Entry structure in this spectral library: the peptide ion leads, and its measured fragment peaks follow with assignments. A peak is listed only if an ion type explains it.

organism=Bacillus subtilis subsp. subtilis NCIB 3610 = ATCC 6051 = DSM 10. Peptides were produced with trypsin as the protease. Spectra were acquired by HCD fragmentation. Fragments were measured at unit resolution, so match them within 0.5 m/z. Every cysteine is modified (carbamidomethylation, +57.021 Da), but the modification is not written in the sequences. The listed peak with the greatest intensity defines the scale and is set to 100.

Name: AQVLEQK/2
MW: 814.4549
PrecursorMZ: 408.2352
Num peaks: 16
257.2 16 y2-H2O
258.1 38 y2-NH3
275.1 33 y2
282.2 2 b3-NH3
299.2 11 b3
363.9 22 y6-H2O 2+
386.2 28 y3-H2O
404.2 19 y3
405.1 3 y3 isotope
500.2 3 y4-NH3
517.2 49 y4
518.2 10 y4 isotope
599.3 5 y5-NH3
616.2 100 y5
617.2 21 y5 isotope
744.3 3 y6
Confidence: high, 99%

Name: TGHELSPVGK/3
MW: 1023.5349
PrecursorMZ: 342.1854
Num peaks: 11
200.8 61 y4 2+
204.1 100 y2
303.2 55 y3
400.3 63 y4
401.2 16 y4 isotope
407.1 17 b4-H2O
425.1 36 b4
426.1 8 b4 isotope
487.3 10 y5
538.2 17 b5
625.2 12 b6
Confidence: high, 99%

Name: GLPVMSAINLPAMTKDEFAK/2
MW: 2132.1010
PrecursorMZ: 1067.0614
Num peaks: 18
218.2 10 y2
268.1 39 b3
339.2 12 a4
365.0 12 y3
367.2 22 b4
470.2 13 a5
494.2 21 y4
609.3 11 y5
628.2 13 a7
638.2 8 b7-H2O
656.2 23 b7
657.2 9 b7 isotope
838.3 9 y7
884.0 26 y16 2+
982.4 55 y18 2+
996.4 9 b10
1119.5 10 y10-H2O
1137.6 100 y10
Confidence: high, 99%

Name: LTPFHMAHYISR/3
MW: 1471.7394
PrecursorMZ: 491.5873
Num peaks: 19
338.3 9 y5 2+
339.1 10 y8 3+
375.2 15 y3
376.3 4 y3 isotope
420.5 79 y10 3+
439.6 15 y7 2+
508.1 100 y8 2+
538.2 23 y4
539.2 10 y4 isotope
581.7 45 y9 2+
630.2 70 y10 2+
675.3 17 y5
676.3 8 y5 isotope
680.4 5 y11 2+
746.3 33 y6
747.4 16 y6 isotope
877.4 31 y7
878.4 20 y7 isotope
1014.4 8 y8
Confidence: high, 99%